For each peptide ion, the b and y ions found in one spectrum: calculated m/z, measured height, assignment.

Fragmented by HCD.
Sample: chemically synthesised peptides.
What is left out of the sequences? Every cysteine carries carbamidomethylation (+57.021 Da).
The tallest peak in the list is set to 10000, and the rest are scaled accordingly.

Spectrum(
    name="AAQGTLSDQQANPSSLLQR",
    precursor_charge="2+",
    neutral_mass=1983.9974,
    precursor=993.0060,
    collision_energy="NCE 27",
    x=np.array([143.0815, 175.1190, 271.1401, 303.1775, 328.1616, 416.2616, 429.2092, 529.3456, 542.2933, 616.3777, 629.3253, 703.4097, 744.3522, 800.4625, 829.4288, 857.9396, 872.4108, 914.5054, 921.9689, 985.5425, 1000.4694, 1071.5065, 1113.6011, 1185.5494, 1241.6597, 1356.6866, 1443.7186, 1556.8027, 1569.7504, 1657.8503, 1714.8718]),
    int=np.array([200, 1100, 400, 1500, 400, 2000, 700, 900, 700, 1100, 400, 500, 600, 10000, 100, 300, 600, 3601, 900, 3401, 600, 800, 2000, 1300, 1600, 1600, 4099, 1400, 100, 300, 500]),
    assignment=["b2+", "y1+", "b3+", "y2+", "b4+", "y3+", "b5+", "y4+", "b6+", "y5+", "b7+", "y6+", "b8+", "y7+", "y15++", "y16++", "b9+", "y8+", "y17++", "y9+", "b10+", "b11+", "y10+", "b12+", "y11+", "y12+", "y13+", "y14+", "b16+", "y15+", "y16+"]
)

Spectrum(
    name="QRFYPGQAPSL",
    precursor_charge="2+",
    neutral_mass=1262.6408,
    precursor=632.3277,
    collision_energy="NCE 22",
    x=np.array([219.1339, 285.1670, 316.1867, 387.2238, 432.2354, 439.2194, 474.7379, 523.2643, 566.7803, 595.2987, 669.3566, 749.3729, 877.4315, 948.4686, 1132.5535]),
    int=np.array([400, 200, 8999, 1700, 300, 500, 1600, 700, 700, 2400, 2300, 300, 2100, 10000, 300]),
    assignment=["y2+", "b2+", "y3+", "y4+", "b3+", "b7++", "b8++", "b9++", "b10++", "b4+", "y7+", "b6+", "b7+", "b8+", "b10+"]
)

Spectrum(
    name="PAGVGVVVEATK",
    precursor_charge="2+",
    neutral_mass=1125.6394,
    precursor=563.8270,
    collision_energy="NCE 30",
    x=np.array([147.1128, 169.0972, 226.1186, 248.1605, 319.1976, 325.1870, 382.2085, 448.2402, 481.2769, 547.3086, 580.3453, 646.3770, 679.4138, 745.4454, 802.4669, 808.4564, 879.4935, 901.5353, 958.5568, 980.5411, 1029.5939]),
    int=np.array([1500, 5400, 5498, 1300, 1600, 3401, 1200, 1899, 1400, 1801, 1000, 3401, 400, 1300, 10000, 500, 400, 1200, 8198, 500, 4900]),
    assignment=["y1+", "b2+", "b3+", "y2+", "y3+", "b4+", "b5+", "y4+", "b6+", "y5+", "b7+", "y6+", "b8+", "y7+", "y8+", "b9+", "b10+", "y9+", "y10+", "b11+", "y11+"]
)

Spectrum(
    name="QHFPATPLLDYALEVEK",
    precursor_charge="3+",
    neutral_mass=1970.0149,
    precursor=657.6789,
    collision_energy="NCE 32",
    x=np.array([147.1128, 255.6266, 266.1248, 276.1554, 341.6690, 375.2238, 390.1954, 413.1932, 426.2291, 446.7374, 503.2794, 504.2664, 510.2459, 560.7929, 581.2831, 617.3505, 642.3246, 645.3530, 677.8431, 682.3307, 688.3876, 695.8768, 848.4407, 851.4509, 853.4560, 892.4676, 966.4778, 1005.5516, 1079.5619, 1120.5786, 1192.6460, 1289.6987, 1354.6790]),
    int=np.array([1801, 100, 3301, 2100, 600, 3601, 3301, 7300, 400, 1000, 500, 3501, 500, 900, 1600, 5000, 300, 2200, 200, 6602, 6699, 100, 300, 6099, 700, 3601, 10000, 300, 5498, 800, 1000, 600, 100]),
    assignment=["y1+", "b4++", "b2+", "y2+", "b6++", "y3+", "b7++", "b3+", "y7++", "b8++", "b9++", "y4+", "b4+", "b10++", "b5+", "y5+", "b11++", "y11++", "b12++", "b6+", "y6+", "y12++", "b15++", "y7+", "y15++", "b8+", "y8+", "b9+", "y9+", "b10+", "y10+", "y11+", "b12+"]
)

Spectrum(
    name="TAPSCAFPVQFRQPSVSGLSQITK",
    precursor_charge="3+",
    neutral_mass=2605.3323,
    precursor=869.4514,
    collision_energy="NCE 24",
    x=np.array([173.0921, 735.3130, 774.4307, 838.4600, 936.5205, 1010.0547, 1045.5732, 1116.6259, 1125.5886, 1169.1046, 1217.6310]),
    int=np.array([869, 435, 869, 869, 10000, 3912, 2607, 435, 2173, 1738, 2607]),
    assignment=["b2+", "b7+", "y14++", "y15++", "y17++", "y18++", "y19++", "y11+", "y20++", "y21++", "y22++"]
)

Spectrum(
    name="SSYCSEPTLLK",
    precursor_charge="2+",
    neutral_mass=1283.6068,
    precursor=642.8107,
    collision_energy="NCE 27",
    x=np.array([147.1128, 175.0713, 260.1969, 338.1347, 373.2809, 474.2469, 498.1653, 555.7786, 571.3813, 700.4240, 787.4560, 947.4866, 1110.5499]),
    int=np.array([1500, 1200, 1100, 800, 300, 2100, 300, 4700, 5298, 1300, 10000, 9399, 2900]),
    assignment=["y1+", "b2+", "y2+", "b3+", "y3+", "y8++", "b4+", "y9++", "y5+", "y6+", "y7+", "y8+", "y9+"]
)

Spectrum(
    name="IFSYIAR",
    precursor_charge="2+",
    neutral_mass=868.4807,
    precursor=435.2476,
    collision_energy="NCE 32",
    x=np.array([175.1190, 246.1561, 261.1598, 348.1918, 359.2401, 522.3035, 609.3355, 756.4039]),
    int=np.array([1400, 400, 800, 100, 700, 1200, 10000, 4099]),
    assignment=["y1+", "y2+", "b2+", "b3+", "y3+", "y4+", "y5+", "y6+"]
)

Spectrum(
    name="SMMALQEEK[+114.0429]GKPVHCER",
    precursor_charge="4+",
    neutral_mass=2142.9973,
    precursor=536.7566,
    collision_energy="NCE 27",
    x=np.array([175.1190, 219.0798, 301.1292, 350.1203, 399.1898, 421.1574, 451.8946, 464.1922, 482.2356, 491.7480, 494.9088, 515.2584, 534.2415, 537.5950, 560.9447, 575.2897, 598.9687, 601.2511, 612.8170, 642.6489, 677.3383, 686.3290, 700.3195, 741.8596, 797.3723, 805.8888, 862.4308, 897.9494, 982.4887]),
    int=np.array([200, 3000, 200, 600, 1200, 400, 100, 200, 600, 500, 300, 300, 100, 1400, 100, 4600, 4900, 400, 700, 10000, 1400, 400, 100, 3401, 3401, 3201, 2400, 1400, 100]),
    assignment=["y1+", "b2+", "y4++", "b3+", "y6++", "b4+", "y10+++", "y3+", "b12+++", "y8++", "y11+++", "b13+++", "b5+", "y12+++", "b14+++", "y13+++", "y14+++", "y4+", "y9++", "y15+++", "y10++", "y16+++", "y5+", "y11++", "y6+", "y12++", "y13++", "y14++", "y8+"]
)

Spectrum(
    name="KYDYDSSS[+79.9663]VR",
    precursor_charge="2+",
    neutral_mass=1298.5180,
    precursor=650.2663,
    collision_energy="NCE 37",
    x=np.array([175.1190, 274.1874, 292.1656, 407.1925, 570.2559, 615.2498, 685.2828, 730.2767, 772.3148, 1008.3670]),
    int=np.array([9615, 10000, 4230, 4230, 1154, 1154, 1539, 769, 769, 1154]),
    assignment=["y1+", "y2+", "b2+", "b3+", "b4+", "y5+", "b5+", "y6+", "b6+", "y8+"]
)

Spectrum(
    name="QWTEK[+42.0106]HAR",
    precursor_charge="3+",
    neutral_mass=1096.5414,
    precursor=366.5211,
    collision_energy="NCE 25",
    x=np.array([175.1190, 192.1111, 246.1561, 277.1639, 341.6852, 383.2150, 392.2090, 462.2221, 485.2487, 553.3205, 682.3631, 783.4108]),
    int=np.array([1000, 900, 2700, 3201, 2000, 4800, 10000, 100, 600, 2400, 600, 300]),
    assignment=["y1+", "y3++", "y2+", "y4++", "y5++", "y3+", "y6++", "b7++", "y7++", "y4+", "y5+", "y6+"]
)

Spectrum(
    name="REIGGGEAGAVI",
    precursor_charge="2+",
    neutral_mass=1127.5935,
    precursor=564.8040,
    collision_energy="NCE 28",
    x=np.array([132.1019, 231.1703, 350.1747, 385.6932, 414.2039, 449.7225, 499.2567, 699.3420, 770.3792, 827.4006, 898.4377, 997.5061]),
    int=np.array([800, 1899, 200, 1200, 3201, 1500, 200, 800, 500, 3000, 10000, 1600]),
    assignment=["y1+", "y2+", "b7++", "b8++", "b9++", "b10++", "b11++", "b7+", "b8+", "b9+", "b10+", "b11+"]
)

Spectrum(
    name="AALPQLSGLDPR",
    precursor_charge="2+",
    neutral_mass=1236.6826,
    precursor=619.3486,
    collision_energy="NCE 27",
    x=np.array([143.0815, 256.1656, 272.1717, 387.1987, 481.2769, 491.7694, 548.3115, 557.3042, 594.3610, 644.3362, 681.3930, 757.4203, 885.4789, 966.5255, 982.5316]),
    int=np.array([400, 800, 10000, 100, 200, 8701, 1000, 400, 400, 1000, 100, 700, 300, 200, 2600]),
    assignment=["b2+", "b3+", "y2+", "y3+", "b5+", "y9++", "y10++", "y5+", "b6+", "y6+", "b7+", "y7+", "y8+", "b10+", "y9+"]
)

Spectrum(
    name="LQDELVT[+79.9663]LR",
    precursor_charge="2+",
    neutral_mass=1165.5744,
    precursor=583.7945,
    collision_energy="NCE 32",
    x=np.array([175.1190, 242.1499, 288.2030, 357.1768, 486.2195, 527.2524, 568.2855, 599.3035, 681.3695, 810.4121, 925.4390, 1053.4976]),
    int=np.array([3000, 9399, 5200, 2900, 1600, 300, 1600, 500, 2200, 1899, 10000, 300]),
    assignment=["y1+", "b2+", "y2+", "b3+", "b4+", "y8++", "y4+", "b5+", "y5+", "y6+", "y7+", "y8+"]
)

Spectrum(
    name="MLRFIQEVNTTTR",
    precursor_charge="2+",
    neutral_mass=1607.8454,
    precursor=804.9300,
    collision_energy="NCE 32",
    x=np.array([175.1190, 401.2329, 691.3734, 820.4159, 918.4866, 948.4745, 1061.5586, 1208.6270]),
    int=np.array([10000, 6665, 6665, 3333, 6665, 10000, 6665, 10000]),
    assignment=["y1+", "b3+", "y6+", "y7+", "b7+", "y8+", "y9+", "y10+"]
)